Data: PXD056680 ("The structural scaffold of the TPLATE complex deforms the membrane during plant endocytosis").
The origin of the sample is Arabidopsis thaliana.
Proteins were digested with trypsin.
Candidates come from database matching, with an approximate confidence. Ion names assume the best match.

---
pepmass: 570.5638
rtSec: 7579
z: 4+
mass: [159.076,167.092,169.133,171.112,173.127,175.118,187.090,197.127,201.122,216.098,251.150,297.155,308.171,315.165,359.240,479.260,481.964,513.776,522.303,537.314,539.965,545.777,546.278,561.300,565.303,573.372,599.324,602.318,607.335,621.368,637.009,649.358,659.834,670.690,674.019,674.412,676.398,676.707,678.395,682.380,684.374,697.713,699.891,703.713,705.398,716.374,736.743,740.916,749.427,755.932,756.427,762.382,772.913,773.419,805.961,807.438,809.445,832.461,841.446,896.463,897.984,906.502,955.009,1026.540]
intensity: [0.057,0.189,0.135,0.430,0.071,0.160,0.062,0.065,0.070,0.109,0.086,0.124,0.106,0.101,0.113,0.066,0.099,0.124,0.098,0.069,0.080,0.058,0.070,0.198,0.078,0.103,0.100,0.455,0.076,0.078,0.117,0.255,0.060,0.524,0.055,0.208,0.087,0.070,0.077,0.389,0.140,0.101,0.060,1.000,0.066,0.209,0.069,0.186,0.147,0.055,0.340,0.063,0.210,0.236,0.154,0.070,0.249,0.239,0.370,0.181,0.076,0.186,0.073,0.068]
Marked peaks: y17+++ 703.713 | y16+++ 670.690 | y9++ 602.318 | b2 171.112 | y13++ 841.446 | y13-CH4SO++ 809.445 | y7-CH4SO 832.461 | y12++ 13C 773.419 | y12++ 772.913 | y11++ 716.374 | y13+++ 561.300 | y12-CH4SO++ 740.916 | y7 896.463 | y1 175.118 | y6 749.427 | y11-CH4SO++ 684.374 | y8-CH4SO++ 513.776 | VTN-H2O internal 297.155 | y15+++ 637.009 | TN internal 216.098 | LH(cam) internal 308.171 | VTN internal 315.165 | y4 522.303 | LH internal 251.150 | y5 621.368 | y14++ 897.984 | y15++ 955.009 | VT-CO internal 173.127 | y8++ 13C 546.278 | VT internal 201.122 | y18+++ 736.743 | HLLD internal 479.260 | y10++ 659.834 | y8++ 545.777
Peptide: AVVTNLHLLDLH(cam)M(ox)QVSLFR
How sure: 90%
Close rivals: none close
Formula: C102H167N29O28S
Theoretical neutral mass: 2278.2256 Da
Precursor error: +0.2 ppm
Explained intensity: 65%
Backbone bonds with an ion: 16 of 18
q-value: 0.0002
Measured neutral mass: 2278.226 Da
Order taken from the database: S16-F18